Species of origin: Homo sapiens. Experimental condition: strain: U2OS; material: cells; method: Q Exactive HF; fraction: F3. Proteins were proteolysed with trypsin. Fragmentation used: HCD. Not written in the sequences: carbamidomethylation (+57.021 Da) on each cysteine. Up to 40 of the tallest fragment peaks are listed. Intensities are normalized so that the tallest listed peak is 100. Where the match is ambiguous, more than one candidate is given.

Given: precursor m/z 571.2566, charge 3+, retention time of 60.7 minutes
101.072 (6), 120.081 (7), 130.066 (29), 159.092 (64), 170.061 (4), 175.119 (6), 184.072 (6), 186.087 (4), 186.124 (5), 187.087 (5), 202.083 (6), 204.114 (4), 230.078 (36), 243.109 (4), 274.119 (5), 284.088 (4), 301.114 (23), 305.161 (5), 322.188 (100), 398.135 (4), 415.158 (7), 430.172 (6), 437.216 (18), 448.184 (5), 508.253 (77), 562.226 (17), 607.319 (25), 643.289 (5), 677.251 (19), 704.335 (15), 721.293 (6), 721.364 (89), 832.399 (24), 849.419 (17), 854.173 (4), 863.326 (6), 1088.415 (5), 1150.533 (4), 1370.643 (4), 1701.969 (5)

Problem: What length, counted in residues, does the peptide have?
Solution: 14 residues long.

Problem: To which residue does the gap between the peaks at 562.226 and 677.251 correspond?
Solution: The step is 115.025; aspartate (D) has residue mass 115.027 and matches it.

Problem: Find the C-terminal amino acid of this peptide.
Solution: Arginine, i.e. R.

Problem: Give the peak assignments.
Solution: 175.119 is y1, 322.188 is y2, 437.216 is y3, 508.253 is y4, 607.319 is y5, 721.364 is y6, 849.419 is y7, 1150.533 is y9, 230.078 is b2, 301.114 is b3, 415.158 is b4, 562.226 is b5, 677.251 is b6, 863.326 is b7, 305.161 is y2-NH3, 704.335 is y6-NH3, 832.399 is y7-NH3, 284.088 is b3-NH3, 398.135 is b4-NH3, 1088.415 is b9-NH3, 202.083 is a2, 186.087 is int AN, 243.109 is int QN, 430.172 is int DWQ, 448.184 is int DANF, 101.072 is Q immonium, 120.081 is F immonium, 159.092 is W immonium

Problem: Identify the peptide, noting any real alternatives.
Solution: NDANFDWQNVADFR
How sure: 0.99

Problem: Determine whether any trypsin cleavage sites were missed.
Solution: Count: 0.

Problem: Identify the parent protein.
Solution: Myb/SANT-like DNA-binding domain-containing protein 4 (MSANTD4, Q8NCY6), residues 119 to 132.